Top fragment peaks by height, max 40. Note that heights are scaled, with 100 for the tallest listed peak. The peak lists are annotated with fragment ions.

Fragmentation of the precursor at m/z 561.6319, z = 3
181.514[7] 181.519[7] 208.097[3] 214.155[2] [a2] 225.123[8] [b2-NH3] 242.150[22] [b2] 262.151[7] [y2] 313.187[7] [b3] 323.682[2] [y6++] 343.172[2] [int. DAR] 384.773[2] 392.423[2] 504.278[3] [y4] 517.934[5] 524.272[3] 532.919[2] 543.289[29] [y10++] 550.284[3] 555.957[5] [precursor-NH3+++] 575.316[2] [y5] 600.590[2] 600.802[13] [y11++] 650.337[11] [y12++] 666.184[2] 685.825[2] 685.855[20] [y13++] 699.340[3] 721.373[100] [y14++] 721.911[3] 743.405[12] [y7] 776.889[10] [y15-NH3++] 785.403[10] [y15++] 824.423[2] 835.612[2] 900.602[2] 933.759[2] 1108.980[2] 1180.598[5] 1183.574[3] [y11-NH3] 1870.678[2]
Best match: LQAAVDARDPAAIESR
Confidence in the match: very strong
Elemental formula: C70H119N23O25 | Intensity explained: 81% | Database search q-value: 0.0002 | Protein: Flagellar associated protein (CHLRE_03g145387v5, A0A2K3DV98) | Location: 157-172 | Taxon: Chlamydomonas reinhardtii | Observed mass: 1681.874 Da

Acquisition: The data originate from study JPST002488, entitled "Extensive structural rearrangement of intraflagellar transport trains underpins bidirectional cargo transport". Sample origin: Chlamydomonas reinhardtii. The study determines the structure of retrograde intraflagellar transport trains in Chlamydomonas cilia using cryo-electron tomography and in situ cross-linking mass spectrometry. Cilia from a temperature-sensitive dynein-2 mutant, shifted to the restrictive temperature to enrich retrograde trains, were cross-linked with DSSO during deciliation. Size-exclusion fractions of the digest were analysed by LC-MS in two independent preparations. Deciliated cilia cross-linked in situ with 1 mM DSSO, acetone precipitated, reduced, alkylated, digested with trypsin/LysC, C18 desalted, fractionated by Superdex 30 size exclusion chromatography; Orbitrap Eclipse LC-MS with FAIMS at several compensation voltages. Sample details: strain: CC-4422 (dhc1b-3, mt+); genotype: dhc1b-3 temperature-sensitive dynein-2 heavy chain mutant; material: cilia; treatment: 34 °C for 10 hours, in situ DSSO cross-linking; medium: Tris-acetate-phosphate (TAP); extract: DSSO cross-linked peptides, size exclusion chromatography fraction; fraction: SEC C4. Digest: trypsin. Instrument for these spectra: Orbitrap Eclipse.